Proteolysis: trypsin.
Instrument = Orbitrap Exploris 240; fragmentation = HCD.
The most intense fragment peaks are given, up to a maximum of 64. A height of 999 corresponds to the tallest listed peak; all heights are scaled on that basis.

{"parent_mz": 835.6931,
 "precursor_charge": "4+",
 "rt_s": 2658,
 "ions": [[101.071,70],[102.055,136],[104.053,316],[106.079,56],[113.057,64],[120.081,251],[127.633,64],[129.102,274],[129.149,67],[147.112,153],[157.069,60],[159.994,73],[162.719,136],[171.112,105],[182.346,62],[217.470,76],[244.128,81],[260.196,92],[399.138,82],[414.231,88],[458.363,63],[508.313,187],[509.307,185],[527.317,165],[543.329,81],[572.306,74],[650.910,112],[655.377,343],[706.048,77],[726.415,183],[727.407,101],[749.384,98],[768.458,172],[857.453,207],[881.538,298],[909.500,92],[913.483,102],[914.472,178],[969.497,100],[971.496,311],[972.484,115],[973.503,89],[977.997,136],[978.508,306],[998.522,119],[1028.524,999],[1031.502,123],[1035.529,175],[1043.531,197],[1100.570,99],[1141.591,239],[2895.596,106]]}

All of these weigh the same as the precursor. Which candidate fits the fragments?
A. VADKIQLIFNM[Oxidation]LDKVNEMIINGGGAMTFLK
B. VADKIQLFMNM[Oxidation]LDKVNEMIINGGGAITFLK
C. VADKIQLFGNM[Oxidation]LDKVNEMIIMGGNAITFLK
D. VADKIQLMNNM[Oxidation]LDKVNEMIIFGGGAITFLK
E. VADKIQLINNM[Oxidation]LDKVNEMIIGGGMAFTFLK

Candidate E: VADKIQLINNM[Oxidation]LDKVNEMIIGGGMAFTFLK. A count of matched b and y ions gives 11 for A, 9 for B, 9 for C, 9 for D and 18 for E.

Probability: 95%
Peaks accounted for: imm(Q) 101.071 | imm(E) 102.055 | imm(M) 104.053 | imm(F) 120.081 | y1-H2O 129.102 | y1 147.112 | b2 171.112 | int DK 244.128 | y2 260.196 | b4 414.231 | y4 508.313 | b5-H2O 509.307 | b5 527.317 | b6 655.377 | y6 726.415 | y14-NH3²⁺ 749.384 | b7 768.458 | y7 857.453 | b8 881.538 | b16²⁺ 913.483 | y8 914.472 | b17-NH3²⁺ 969.497 | y9 971.496 | b27³⁺ 978.508 | y10 1028.524 | b18²⁺ 1043.531 | y11 1141.591